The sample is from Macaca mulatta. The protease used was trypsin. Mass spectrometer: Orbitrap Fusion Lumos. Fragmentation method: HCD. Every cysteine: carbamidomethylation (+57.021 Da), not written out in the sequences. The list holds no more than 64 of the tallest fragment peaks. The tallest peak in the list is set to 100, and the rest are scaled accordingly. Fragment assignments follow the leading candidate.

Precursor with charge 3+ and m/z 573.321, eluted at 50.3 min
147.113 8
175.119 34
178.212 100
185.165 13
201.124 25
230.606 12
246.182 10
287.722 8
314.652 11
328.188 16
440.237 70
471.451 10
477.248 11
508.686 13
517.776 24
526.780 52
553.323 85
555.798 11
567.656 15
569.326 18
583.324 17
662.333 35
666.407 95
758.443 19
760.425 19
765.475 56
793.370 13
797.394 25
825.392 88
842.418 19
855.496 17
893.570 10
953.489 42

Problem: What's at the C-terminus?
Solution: Residue: arginine (R).

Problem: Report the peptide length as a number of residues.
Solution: Residue count: 15.

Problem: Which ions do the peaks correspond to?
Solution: 175.12 -> y1+ +R, 440.24 -> y4+ +GAH, 553.32 -> y5+ +L, 666.41 -> y6+ +I, 765.48 -> y7+ +V, 893.57 -> y8+ +K, 662.33 -> b6+, 825.39 -> b7+ +Y, 953.49 -> b8+ +K, 477.25 -> b8++, 526.78 -> b9++ +V, 583.32 -> b10++ +I, 517.78 -> b9-H2O++, 797.39 -> a7+

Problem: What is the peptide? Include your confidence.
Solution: SSRPSFYKVILGAHR
Probability correct: 99%
Also possible: none